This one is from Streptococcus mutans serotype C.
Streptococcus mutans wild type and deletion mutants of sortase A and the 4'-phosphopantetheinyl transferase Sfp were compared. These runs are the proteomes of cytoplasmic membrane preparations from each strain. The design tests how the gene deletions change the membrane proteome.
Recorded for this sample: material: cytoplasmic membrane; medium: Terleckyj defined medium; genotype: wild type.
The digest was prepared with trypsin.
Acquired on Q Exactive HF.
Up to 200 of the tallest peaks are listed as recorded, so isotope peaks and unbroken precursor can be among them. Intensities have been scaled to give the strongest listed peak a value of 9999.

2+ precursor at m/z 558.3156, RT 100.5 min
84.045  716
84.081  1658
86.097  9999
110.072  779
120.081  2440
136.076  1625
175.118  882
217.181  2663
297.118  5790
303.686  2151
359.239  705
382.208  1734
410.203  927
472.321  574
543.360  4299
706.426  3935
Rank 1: [Gln->pyro-Glu]-QANLYALALR - 0.99
Theoretical neutral mass: 1114.6135 Da
Bond coverage: 6 of 9
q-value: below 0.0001
Species: Streptococcus mutans
Neutral mass: 1114.617 Da
Explained peaks:
175.118  y1
359.239  y3
472.321  y4
543.360  y5
706.426  y6
297.118  b3
410.203  b4
84.045  a1
382.208  a4
86.097  imm. L/I
136.076  imm. Y